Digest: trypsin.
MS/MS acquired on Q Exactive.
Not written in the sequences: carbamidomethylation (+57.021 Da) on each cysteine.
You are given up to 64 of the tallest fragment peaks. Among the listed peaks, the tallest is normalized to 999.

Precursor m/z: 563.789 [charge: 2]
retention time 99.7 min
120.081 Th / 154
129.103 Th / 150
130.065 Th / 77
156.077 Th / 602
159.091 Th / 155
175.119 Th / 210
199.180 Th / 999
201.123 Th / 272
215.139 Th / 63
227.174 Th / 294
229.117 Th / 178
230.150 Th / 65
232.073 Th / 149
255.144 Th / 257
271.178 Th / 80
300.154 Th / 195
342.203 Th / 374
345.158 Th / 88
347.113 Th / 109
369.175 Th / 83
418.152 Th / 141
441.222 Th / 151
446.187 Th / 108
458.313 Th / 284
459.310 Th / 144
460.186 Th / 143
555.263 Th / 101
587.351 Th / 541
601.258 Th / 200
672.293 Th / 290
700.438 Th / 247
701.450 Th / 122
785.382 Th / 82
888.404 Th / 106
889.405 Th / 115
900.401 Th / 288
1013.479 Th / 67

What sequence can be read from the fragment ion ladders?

The precursor, m/z 563.789 with charge state 2+, has neutral mass 1125.563 Da.

y ions in order from the C-terminus, measured from water plus a proton (19.018):
y1 156.077: +137.059 = H
y2 255.144: +99.067 = V
y3 441.222: +186.078 = W
y4 601.258: +160.036 = C(+57.02)
y5 672.293: +71.035 = A
y6 785.382: +113.089 = L/I
y7 900.401: +115.019 = D
y8 1013.479: +113.078 = L/I
From the end of the y ladder to the whole peptide (MH+): 113.09 = L/I

With a proton (1.007) as the starting point, the b ladder from the N-terminus reads:
b2 227.174: +226.167 = maybe L/I + L/I
b3 342.203: +115.029 = D

Assigned peptide LLDIACWVH, theoretical mass 1125.564 Da. The mass differences alone cannot distinguish L from I.

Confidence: 0.99
Labelled peaks:
- 156.077: y1
- 159.091: immonium W
- 199.180: a2
- 201.123: internal-LD-CO
- 227.174: b2
- 229.117: internal-LD
- 232.073: internal-AC
- 255.144: y2
- 300.154: internal-DIA
- 342.203: b3
- 345.158: internal-IAC
- 418.152: internal-ACW
- 441.222: y3
- 446.187: internal-CWV
- 460.186: internal-DIAC
- 601.258: y4
- 672.293: y5
- 785.382: y6
- 900.401: y7
- 1013.479: y8